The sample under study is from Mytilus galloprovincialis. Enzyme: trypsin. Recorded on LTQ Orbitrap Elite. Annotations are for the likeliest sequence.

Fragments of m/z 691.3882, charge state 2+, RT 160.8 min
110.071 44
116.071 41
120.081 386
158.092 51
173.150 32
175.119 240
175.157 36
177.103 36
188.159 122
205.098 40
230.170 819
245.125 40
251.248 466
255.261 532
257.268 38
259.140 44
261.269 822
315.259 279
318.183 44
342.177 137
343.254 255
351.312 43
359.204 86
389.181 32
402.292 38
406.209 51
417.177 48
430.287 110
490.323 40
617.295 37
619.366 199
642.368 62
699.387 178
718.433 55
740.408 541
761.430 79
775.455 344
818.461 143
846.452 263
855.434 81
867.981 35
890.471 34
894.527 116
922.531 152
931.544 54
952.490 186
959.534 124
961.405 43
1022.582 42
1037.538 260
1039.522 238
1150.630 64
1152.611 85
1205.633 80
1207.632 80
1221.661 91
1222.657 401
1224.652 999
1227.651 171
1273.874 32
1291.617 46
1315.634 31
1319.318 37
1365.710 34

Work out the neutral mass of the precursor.
1380.762 Da, the result of (m/z minus 1.00728) times 2.

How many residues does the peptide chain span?
10 residues in total.

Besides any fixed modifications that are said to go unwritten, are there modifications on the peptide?
Yes, record a TMT 6/10/11-plex tag on the N-terminus.

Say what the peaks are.
175.119 [y1 +R]; 740.408 [y6]; 855.434 [y7 +D]; 952.490 [y8 +P]; 1039.522 [y9 +S]; 343.254 [b1 +(+229.16)-I]; 430.287 [b2 +S]; 642.368 [b4 +PD]; 699.387 [b5 +G]; 846.452 [b6 +F]; 959.534 [b7 +L]; 158.092 [y1-NH3]; 259.140 [y2-NH3]; 406.209 [y3-NH3]; 315.259 [a1]; 402.292 [a2]; 818.461 [a6]; 931.544 [a7]; 318.183 [internal GFL]; 417.177 [internal PDGF]; 120.081 [imm F]; 230.170 [whole tag]

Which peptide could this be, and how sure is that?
{"(+229.16)-ISPDGFLFTR": "99%"}
Likely co-fragmented peptide: (+229.16)-IFEVGFVPSR, charge 2, m/z 690.40; its peaks: 359.204 [y3]; 490.323 [b2]; 619.366 [b3]; 718.433 [b4]; 761.430 [y7]; 775.455 [b5]; 890.471 [y8]; 1037.538 [y9]